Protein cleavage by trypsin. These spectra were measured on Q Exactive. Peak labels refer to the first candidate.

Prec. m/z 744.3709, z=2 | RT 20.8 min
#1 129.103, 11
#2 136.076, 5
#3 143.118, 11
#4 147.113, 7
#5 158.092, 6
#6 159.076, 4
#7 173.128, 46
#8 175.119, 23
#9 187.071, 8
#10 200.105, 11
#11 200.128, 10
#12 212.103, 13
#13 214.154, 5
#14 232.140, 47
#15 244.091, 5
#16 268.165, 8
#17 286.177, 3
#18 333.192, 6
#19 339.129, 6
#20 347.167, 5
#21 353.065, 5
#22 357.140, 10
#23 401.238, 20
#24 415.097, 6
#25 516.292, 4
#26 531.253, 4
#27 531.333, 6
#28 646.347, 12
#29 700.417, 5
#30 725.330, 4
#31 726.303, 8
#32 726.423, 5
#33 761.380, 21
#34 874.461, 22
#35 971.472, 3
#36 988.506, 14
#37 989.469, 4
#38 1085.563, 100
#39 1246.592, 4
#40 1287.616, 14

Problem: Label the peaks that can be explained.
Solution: y1 +R = 175.119; y5 = 646.347; y6 +D = 761.380; y7 +I = 874.461; y8 +N = 988.506; y9 +P = 1085.563; y11 +SD = 1287.616; y1-17 = 158.092; y8-17 = 971.472; a2 = 173.128; int PN = 212.103

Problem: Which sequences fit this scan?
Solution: SLSDPNIDDEVKR (confident)

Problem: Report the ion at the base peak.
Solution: At m/z 1085.563: y9, corresponding to the last 9 residues (PNIDDEVKR), charge 1+.